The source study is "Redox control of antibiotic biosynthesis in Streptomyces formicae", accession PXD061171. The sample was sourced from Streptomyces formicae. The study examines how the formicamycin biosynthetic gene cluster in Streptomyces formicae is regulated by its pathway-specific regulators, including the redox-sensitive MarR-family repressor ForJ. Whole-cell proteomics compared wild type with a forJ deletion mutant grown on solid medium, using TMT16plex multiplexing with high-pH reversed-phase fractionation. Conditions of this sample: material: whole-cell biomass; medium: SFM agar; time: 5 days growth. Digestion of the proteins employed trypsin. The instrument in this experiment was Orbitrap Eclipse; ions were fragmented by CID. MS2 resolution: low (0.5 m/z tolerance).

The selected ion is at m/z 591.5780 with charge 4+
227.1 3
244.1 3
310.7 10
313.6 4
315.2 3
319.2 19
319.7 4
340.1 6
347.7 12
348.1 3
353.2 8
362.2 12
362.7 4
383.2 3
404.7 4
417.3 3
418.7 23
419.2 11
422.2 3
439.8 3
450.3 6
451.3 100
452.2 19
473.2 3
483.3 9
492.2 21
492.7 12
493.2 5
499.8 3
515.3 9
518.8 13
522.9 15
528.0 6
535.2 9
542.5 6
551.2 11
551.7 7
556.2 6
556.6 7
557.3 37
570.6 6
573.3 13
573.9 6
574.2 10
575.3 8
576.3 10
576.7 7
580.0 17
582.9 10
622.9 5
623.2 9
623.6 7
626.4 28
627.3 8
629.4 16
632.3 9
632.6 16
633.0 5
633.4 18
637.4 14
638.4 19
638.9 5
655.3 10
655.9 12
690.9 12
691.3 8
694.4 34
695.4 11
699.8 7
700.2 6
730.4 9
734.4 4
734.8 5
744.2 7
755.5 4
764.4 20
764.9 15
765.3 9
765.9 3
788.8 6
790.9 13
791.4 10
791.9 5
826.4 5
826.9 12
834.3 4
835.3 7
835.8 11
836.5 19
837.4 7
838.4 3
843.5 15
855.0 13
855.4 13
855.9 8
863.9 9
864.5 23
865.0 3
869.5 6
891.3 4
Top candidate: [+304.2071]-GYTPIFDGTAASLAGWK[+304.2071], confident
PTMs: a TMTpro tag on the N-terminus and a TMTpro tag on K17; Theoretical neutral mass: 2362.2818 Da; Backbone bonds with an ion: 7 of 16; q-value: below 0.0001; Protein match: Cytochrome (KY5_6932, A0A291QJF7); Residues: 265-281; Organism: Streptomyces formicae; Order taken from the database: G1-T3, P4-I5, F6-D7, G8-A10, A11-A14
Ion assignments:
mz,ion
451.3,y1
637.4,y2
319.2,y2(2+)
694.4,y3
347.7,y3(2+)
518.8,y7(2+)
633.4,y10(2+)
764.4,y12(2+)
869.5,y14(2+)
626.4,b3
836.5,b5
863.9,b15(2+)
690.9,y11(2+) or b11-18(2+)
452.2,y1 iso1
627.3,b3 iso1
695.4,y3 iso1
837.4,b5 iso1